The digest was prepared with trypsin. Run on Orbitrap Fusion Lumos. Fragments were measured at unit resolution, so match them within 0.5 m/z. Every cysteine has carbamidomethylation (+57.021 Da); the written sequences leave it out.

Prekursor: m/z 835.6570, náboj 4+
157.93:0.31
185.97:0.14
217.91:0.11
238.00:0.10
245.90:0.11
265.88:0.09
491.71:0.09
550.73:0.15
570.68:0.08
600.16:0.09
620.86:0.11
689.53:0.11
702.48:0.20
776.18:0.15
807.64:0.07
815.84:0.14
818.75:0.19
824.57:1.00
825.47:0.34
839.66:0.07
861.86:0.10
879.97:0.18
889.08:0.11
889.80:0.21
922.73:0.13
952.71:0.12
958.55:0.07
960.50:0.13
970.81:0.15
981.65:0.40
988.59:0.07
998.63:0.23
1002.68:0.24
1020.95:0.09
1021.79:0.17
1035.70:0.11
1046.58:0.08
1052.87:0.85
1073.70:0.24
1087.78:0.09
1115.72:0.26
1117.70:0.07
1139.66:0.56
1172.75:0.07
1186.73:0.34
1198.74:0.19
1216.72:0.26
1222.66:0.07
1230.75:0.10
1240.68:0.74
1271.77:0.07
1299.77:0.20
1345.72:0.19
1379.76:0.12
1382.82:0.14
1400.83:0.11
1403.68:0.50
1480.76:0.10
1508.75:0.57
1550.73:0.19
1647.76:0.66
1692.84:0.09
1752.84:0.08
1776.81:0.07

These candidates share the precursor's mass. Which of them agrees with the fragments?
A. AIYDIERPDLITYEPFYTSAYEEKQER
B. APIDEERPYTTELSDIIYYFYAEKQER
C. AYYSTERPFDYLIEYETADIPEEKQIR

Pick A, AIYDIERPDLITYEPFYTSAYEEKQER. b and y ions with a match: 28 for A, 4 for B and 10 for C.

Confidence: 99%
Labelled peaks: 570.68 (y9^2+); 620.86 (y10^2+); 689.53 (y5); 702.48 (y11^2+); 776.18 (y12^2+); 818.75 (y6); 824.57 (y13^2+); 889.08 (y14^2+); 958.55 (b8); 970.81 (y15^2+); 981.65 (y7); 998.63 (y24^3+); 1020.95 (y16^2+); 1035.70 (y8-17); 1052.87 (y25^3+ or y8); 1073.70 (b9); 1139.66 (y9); 1186.73 (b10); 1222.66 (y10-18); 1240.68 (y10); 1271.77 (a11); 1299.77 (b11); 1382.82 (y22^2+ or b12-18); 1400.83 (b12); 1403.68 (y11); 1550.73 (y12); 1647.76 (y13); 1692.84 (b14); 1776.81 (y14)